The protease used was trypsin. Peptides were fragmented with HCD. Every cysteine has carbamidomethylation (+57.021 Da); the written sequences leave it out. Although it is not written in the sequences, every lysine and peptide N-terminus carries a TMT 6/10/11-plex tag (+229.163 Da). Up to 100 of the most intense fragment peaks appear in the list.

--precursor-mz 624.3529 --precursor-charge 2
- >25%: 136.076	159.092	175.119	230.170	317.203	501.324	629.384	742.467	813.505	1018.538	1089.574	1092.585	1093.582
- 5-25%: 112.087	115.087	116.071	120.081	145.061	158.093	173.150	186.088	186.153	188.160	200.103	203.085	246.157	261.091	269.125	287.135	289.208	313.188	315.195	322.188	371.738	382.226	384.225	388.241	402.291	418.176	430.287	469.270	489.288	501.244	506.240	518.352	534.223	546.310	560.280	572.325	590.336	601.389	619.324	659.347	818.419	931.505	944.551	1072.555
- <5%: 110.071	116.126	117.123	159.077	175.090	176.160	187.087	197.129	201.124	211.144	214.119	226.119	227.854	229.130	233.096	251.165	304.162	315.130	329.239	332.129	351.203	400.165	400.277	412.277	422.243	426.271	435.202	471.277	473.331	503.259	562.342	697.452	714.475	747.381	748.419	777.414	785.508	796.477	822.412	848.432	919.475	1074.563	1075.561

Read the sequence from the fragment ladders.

Precursor m/z = 624.3529, charge = 2+, neutral mass = 1246.691 Da.

y series, C-terminal residue first, counted from water plus a proton (19.018):
y1 175.119: +156.101 = R
y2 304.162: +129.043 = E
y3 435.202: +131.040 = M
y4 506.240: +71.038 = A
y5 619.324: +113.084 = L/I
y6 747.381: +128.057 = Q
y7 818.419: +71.038 = A
y8 931.505: +113.086 = L/I
From the final y ion to the full peptide (MH+): 316.19 = S with the terminal +229.16

b-ion series, N-terminus onward, starting at 1.007 (a proton):
b1 317.203: +316.196 = S with the terminal +229.16
b2 430.287: +113.084 = L/I
b3 501.324: +71.037 = A
b4 629.384: +128.060 = Q
b5 742.467: +113.083 = L/I
b6 813.505: +71.038 = A
b7 944.551: +131.046 = M
How far from the last b ion to MH+ minus water? 285.14 = a mass that would fit E + R, or V + W

Result: SIAQLAMER, 1246.691 Da (calculated). The ladders do not distinguish L from I.

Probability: 0.99
Ion assignments: 175.119: y1; 304.162: y2; 435.202: y3; 506.240: y4; 619.324: y5; 747.381: y6; 818.419: y7; 931.505: y8; 317.203: b1; 430.287: b2; 501.324: b3; 629.384: b4; 742.467: b5; 813.505: b6; 944.551: b7; 158.093: y1-NH3; 287.135: y2-NH3; 418.176: y3-NH3; 412.277: b2-H2O; 796.477: b6-NH3; 289.208: a1; 402.291: a2; 473.331: a3; 601.389: a4; 714.475: a5; 785.508: a6; 313.188: internal IAQ; 332.129: internal AME; 384.225: internal AQLA; 426.271: internal IAQL; 112.087: imm R-NH3; 230.170: intact tag